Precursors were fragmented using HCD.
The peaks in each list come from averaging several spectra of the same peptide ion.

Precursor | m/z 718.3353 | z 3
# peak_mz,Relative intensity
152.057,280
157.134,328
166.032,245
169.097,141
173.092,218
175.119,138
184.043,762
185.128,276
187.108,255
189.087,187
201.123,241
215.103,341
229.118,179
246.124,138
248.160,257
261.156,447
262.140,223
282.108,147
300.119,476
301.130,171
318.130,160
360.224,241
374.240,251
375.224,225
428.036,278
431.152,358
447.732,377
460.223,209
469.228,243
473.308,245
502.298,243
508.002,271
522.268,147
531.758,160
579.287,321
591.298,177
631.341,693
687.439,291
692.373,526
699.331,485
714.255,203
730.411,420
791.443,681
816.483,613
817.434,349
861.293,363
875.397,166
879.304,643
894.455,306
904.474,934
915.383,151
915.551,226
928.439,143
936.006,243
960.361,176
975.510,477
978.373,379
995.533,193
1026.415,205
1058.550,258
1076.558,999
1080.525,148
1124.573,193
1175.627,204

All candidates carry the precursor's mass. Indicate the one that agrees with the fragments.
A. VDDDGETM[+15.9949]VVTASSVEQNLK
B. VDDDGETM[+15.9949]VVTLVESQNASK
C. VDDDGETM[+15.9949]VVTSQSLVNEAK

Answer: A
The matched b and y ions number 12 for A, 6 for B and 6 for C.

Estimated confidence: 0.99
Annotated peaks:
187.108: a2
215.103: b2
374.240: y3
502.298: y4
631.341: y5
714.255: b7-H2O
730.411: y6
817.434: y7
861.293: b8-H2O
879.304: b8
904.474: y8
960.361: b9-H2O
975.510: y9
978.373: b9
1058.550: y10-H2O
1076.558: y10
1175.627: y11